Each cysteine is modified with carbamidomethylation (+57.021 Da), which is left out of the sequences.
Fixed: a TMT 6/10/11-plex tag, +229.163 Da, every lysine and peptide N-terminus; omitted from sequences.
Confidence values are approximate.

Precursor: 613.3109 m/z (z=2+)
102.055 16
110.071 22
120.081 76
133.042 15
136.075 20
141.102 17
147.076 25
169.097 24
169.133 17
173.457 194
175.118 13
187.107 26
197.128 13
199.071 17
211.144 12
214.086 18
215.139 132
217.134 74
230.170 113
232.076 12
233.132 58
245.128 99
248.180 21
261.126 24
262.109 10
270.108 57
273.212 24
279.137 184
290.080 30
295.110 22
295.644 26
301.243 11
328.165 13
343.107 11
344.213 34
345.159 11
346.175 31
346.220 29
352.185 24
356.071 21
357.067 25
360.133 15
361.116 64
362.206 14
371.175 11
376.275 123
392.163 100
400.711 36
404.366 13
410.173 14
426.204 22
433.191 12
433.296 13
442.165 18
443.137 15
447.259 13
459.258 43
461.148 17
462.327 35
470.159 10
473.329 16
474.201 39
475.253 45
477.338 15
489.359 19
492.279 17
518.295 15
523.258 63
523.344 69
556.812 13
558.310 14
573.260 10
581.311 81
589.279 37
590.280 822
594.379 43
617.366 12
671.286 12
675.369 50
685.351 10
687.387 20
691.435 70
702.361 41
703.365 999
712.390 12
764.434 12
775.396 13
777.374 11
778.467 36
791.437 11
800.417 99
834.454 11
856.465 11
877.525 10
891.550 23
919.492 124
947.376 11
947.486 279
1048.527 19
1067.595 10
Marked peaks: y2+ +M(ox)L 279.137; y3+ +F 426.204; y4+ +P 523.258; b1+ +N 344.213; b2+ +M 475.253; b3+ +D 590.280; b4+ +L 703.365; b5+ +P 800.417; b6+ +F 947.486; y2-CH4SO+ 215.139; y2-H2O+ 261.126; y3-CH4SO+ 362.206; y4-CH4SO+ 459.258; b3-NH3+ 573.260; b4-H2O+ 685.351; a2+ 447.259; a4+ 675.369; a6+ 919.492; prec-CH4SO++ 581.311; internal LP 211.144; internal PF-CO 217.134; internal PF 245.128; internal FM(ox) 295.110; internal PFM(ox) 392.163; imm. F 120.081; whole tag 230.170
Proposed peptides: {"NMDLPFM(ox)L": 0.99}
Molecular formula: C52[13C]4H89N10[15N]O15S2
Calculated monoisotopic mass: 1224.6086 Da
Precursor mass error: -1.1 ppm
Share of listed intensity explained: 65%
Protein: Radial spoke head protein 9 homolog (RSPH9, Q9H1X1)
Protein positions: 269-276

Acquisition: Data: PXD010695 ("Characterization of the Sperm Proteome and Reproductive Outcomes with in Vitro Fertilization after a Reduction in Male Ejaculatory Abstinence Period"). Sample: Homo sapiens. Experimental condition: material: sperm from semen; clinical group: normal. Protein digestion was performed with trypsin. Instrument and fragmentation method: Orbitrap Fusion, HCD.